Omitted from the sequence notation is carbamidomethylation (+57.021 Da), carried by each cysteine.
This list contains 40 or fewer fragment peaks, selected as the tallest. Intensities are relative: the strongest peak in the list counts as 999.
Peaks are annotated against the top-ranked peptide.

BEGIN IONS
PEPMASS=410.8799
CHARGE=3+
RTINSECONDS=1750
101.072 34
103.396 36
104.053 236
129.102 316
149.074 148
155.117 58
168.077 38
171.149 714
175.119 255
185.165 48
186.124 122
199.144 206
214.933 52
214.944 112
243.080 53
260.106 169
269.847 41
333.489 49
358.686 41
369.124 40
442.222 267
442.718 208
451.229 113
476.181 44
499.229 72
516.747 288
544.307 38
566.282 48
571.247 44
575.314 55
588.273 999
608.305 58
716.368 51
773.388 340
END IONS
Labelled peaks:
- 175.12: y1 +R
- 588.27: y5
- 716.37: y6 +K
- 358.69: y6++
- 773.39: y7 +G
- 451.23: y8++ +Q
- 516.75: y9++ +M
- 566.28: y10++ +V
- 199.14: b2 +VV
- 571.25: y5-NH3
- 442.22: y8-H2O++
- 442.72: y8-NH3++
- 171.15: a2
- 186.12: GK internal
- 260.11: MQ internal
- 101.07: imm(Q)
- 104.05: imm(M)
Interpretation: VVMQGKPNSN(deam)R, probability 0.80 or VVMQGKPN(deam)SNR, probability 0.15
Protein: Hemicentin-1 (HMCN1, A0A2B4SKM3)
Species: Stylophora pistillata
Neutral mass: 1229.618 Da

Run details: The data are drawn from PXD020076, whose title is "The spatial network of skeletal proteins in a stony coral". Origin (species): Stylophora pistillata. The sample: material: skeleton (cleaned skeletal powder); treatment: BS3 cross-linking; extract: EDTA-soluble skeletal organic matrix. Digestion enzyme: trypsin. The mass spectrometer was Q Exactive HF.